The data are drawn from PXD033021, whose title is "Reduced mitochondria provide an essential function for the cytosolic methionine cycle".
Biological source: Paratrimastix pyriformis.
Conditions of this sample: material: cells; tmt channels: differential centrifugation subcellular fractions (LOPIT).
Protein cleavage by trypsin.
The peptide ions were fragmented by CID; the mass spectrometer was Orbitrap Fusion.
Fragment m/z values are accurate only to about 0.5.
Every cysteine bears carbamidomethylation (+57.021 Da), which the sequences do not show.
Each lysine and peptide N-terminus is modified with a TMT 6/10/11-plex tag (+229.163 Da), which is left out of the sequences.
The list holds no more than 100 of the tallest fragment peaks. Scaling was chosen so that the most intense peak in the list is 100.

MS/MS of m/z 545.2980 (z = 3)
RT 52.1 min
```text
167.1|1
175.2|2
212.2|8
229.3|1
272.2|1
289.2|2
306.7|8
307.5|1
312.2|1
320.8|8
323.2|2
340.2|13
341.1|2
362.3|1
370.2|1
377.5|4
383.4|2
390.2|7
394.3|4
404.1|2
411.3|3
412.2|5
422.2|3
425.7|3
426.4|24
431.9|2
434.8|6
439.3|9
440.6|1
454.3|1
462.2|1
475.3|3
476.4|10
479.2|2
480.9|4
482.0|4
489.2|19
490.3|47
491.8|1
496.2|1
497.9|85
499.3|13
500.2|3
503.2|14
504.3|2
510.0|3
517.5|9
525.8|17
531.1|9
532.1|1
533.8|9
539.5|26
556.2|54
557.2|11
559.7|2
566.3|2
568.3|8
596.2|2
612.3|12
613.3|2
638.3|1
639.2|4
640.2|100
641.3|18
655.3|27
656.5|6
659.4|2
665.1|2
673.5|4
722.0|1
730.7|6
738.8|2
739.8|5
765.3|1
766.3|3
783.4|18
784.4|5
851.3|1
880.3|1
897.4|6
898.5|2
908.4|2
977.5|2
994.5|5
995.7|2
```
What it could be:
1. CIHPNQVGPINR 99%
Modified residues: only the fixed ones | Elemental formula: C67[13C]4H117N22[15N]O19S | Calculated monoisotopic mass: 1632.8721 Da | Precursor error: +0.0 ppm | Intensity explained: 69% | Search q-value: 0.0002 | Protein's organism: Paratrimastix pyriformis | Measured neutral mass: 1632.872 Da | Residues whose order the peaks leave open: P9-I10, N11-R12
Labelled peaks:
640.2	b3
497.9	y9(2+)
556.2	y5
490.3	b6(2+)
655.3	y6
426.4	b5(2+)
489.2	y9-NH3(2+) or y9-H2O(2+)
783.4	y7
641.3	b3 13C
503.2	b2
499.3	y4
612.3	a3
557.2	y5 13C
568.3	b8(2+)
320.8	b3(2+)
390.2	b1
897.4	y8
994.5	y9
784.4	y7 13C
673.5	b10(2+)
766.3	y7-NH3
475.3	a2
500.2	y4 13C
289.2	y2
504.3	b2 13C
898.5	y8 13C
995.7	y9 13C